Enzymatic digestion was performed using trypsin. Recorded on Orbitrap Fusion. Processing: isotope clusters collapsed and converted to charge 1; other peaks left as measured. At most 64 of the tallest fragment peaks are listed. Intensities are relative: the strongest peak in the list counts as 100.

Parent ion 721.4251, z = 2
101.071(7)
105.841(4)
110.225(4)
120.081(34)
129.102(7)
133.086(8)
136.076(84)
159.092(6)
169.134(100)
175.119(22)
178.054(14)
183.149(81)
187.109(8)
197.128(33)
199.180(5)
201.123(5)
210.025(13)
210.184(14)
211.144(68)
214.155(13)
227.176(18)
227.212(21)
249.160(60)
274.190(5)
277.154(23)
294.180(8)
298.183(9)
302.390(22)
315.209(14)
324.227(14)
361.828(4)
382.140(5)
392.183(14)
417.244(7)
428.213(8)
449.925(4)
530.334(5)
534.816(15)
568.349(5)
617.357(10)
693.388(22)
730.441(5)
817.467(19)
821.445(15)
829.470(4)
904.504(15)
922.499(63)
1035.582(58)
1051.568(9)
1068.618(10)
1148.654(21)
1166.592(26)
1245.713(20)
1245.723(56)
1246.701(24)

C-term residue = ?
Arginine (R).

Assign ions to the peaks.
| m/z | ion |
|---|---|
| 175.119 | y1 |
| 417.244 | y3 |
| 530.334 | y4 |
| 693.388 | y5 |
| 821.445 | y6 |
| 922.499 | y7 |
| 1035.582 | y8 |
| 1148.654 | y9 |
| 1245.723 | y10 |
| 197.128 | b2 |
| 294.180 | b3 |
| 169.134 | a2 |
| 183.149 | int(PL-CO) |
| 199.180 | int(LL-CO) |
| 211.144 | int(PL) |
| 227.176 | int(LL) |
| 249.160 | int(YL-CO) |
| 277.154 | int(YL) |
| 324.227 | int(PLL) |
| 101.071 | imm(Q) |
| 136.076 | imm(Y) |

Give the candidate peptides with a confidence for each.
PVPLLTQYLLER (very strong)